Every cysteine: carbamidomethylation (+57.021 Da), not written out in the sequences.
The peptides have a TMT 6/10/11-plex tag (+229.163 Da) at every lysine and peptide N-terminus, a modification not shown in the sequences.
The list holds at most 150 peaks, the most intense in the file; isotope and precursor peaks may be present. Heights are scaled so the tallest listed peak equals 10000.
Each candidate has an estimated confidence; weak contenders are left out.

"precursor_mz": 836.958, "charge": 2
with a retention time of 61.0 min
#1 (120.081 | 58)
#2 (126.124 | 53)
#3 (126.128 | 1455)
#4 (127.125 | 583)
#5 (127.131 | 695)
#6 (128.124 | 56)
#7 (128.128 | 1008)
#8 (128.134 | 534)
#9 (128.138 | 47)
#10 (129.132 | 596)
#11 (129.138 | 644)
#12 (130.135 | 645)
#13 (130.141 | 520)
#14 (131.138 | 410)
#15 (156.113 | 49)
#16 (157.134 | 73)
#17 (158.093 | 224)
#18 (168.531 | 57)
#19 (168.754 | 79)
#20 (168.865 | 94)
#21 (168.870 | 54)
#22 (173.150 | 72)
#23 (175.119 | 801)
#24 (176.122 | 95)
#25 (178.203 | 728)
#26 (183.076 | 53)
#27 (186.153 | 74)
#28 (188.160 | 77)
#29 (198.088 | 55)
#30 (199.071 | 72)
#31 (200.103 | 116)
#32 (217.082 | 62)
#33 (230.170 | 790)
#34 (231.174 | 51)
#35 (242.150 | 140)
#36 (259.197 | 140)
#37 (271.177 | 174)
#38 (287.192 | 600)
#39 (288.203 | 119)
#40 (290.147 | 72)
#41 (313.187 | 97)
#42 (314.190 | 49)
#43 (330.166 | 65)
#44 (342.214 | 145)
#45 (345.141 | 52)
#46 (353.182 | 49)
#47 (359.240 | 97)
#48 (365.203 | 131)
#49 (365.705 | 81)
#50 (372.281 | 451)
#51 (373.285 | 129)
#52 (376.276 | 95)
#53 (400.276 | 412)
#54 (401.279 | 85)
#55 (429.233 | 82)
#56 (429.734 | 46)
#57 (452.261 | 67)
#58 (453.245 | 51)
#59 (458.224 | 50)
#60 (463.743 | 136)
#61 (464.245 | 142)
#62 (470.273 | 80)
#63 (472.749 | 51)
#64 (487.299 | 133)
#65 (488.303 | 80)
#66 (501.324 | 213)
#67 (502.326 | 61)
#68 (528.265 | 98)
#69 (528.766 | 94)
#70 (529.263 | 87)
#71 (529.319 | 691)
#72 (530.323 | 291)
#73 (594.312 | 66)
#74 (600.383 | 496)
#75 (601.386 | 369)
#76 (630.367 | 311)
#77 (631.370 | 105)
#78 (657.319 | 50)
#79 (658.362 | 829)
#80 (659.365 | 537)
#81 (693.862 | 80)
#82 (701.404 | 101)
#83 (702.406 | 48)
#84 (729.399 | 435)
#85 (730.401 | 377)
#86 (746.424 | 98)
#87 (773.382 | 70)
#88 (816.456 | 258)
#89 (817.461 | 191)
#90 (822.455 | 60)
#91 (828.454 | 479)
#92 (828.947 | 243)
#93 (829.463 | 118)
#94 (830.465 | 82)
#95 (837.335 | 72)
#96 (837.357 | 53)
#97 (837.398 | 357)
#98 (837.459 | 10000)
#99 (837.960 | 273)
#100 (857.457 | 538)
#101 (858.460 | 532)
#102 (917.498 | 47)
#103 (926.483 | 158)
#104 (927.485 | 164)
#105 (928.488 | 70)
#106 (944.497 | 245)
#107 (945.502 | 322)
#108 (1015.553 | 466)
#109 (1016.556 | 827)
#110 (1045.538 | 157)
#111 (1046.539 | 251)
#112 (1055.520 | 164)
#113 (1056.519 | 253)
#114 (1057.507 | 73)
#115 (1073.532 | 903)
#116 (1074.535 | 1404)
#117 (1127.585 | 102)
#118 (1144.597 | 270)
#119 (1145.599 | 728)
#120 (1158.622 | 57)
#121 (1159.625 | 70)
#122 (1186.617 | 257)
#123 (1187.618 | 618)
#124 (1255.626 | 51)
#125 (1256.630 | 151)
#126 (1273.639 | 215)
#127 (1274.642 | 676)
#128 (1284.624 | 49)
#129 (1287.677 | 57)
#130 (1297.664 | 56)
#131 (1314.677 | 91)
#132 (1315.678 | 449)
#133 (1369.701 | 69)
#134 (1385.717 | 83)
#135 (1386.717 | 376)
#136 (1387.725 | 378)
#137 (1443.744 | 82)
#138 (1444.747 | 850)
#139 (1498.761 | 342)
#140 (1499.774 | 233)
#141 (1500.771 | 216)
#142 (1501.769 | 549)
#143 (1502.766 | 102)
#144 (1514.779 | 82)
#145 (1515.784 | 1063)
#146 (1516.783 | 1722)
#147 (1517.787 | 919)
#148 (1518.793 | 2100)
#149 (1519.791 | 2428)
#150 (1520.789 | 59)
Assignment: GLEEAQSEIQALR
Posterior probability: 99%
Modifications: only the fixed ones | Formula: C68[13C]4H122N19[15N]O25 | Intensity explained: 42% | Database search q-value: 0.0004 | Measured neutral mass: 1671.901 Da | Residues the ladder does not order: none
Explained peaks:
* 126.128 = reporter ion
* 128.128 = reporter ion
* 1073.532 = b8
* 658.362 = b4
* 175.119 = y1
* 230.170 = cleaved tag
* 127.131 = reporter ion
* 529.319 = b3
* 130.135 = reporter ion
* 129.138 = reporter ion
* 287.192 = b1
* 129.132 = reporter ion
* 127.125 = reporter ion
* 857.457 = b6
* 659.365 = b4 M+1
* 128.134 = reporter ion
* 858.460 = b6 M+1
* 130.141 = reporter ion
* 600.383 = y5
* 1015.553 = y9
* 372.281 = a2
* 729.399 = b5
* 400.276 = b2
* 131.138 = reporter ion
* 1387.725 = y12 M+1
* 730.401 = b5 M+1
* 1386.717 = y12
* 601.386 = y5 M+1
* 630.367 = a4
* 530.323 = b3 M+1
* 1144.597 = y10
* 816.456 = y7
* 1186.617 = b9
* 944.497 = b7
* 158.093 = y1-NH3
* 1273.639 = y11
* 501.324 = a3
* 817.461 = y7 M+1
* 271.177 = y2-NH3
* 927.485 = y8-NH3
* 1055.520 = b8-H2O
* 926.483 = b7-H2O
* 1045.538 = a8
* 342.214 = y3-NH3
* 464.245 = y8-NH3^2+
* 259.197 = a1
* 487.299 = y4
* 373.285 = a2 M+1
* 288.203 = y2
* 829.463 = a6
* 631.370 = a4 M+1
* 701.404 = a5
* 313.187 = internal IQA
* 359.240 = y3
* 176.122 = y1 M+1
* 1314.677 = b10
* 401.279 = b2 M+1
* 1385.717 = b11
* 830.465 = a6 M+1
* 488.303 = y4 M+1
* 470.273 = y4-NH3
* 693.862 = y12^2+
* 1159.625 = a9 M+1
* 928.488 = y8-NH3 M+1
* 1369.701 = y12-NH3
* 330.166 = internal SEI
* 502.326 = a3 M+1
* 1158.622 = a9
* 128.124 = reporter ion
* 126.124 = reporter ion
* 345.141 = internal QSE
* 231.174 = cleaved tag M+1
* 1255.626 = y11-H2O
* 458.224 = internal QSEI
* 702.406 = a5 M+1
* 128.138 = reporter ion

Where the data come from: Sample origin: Mus musculus. Digestion of the proteins employed trypsin. Acquired on Orbitrap Fusion Lumos with HCD.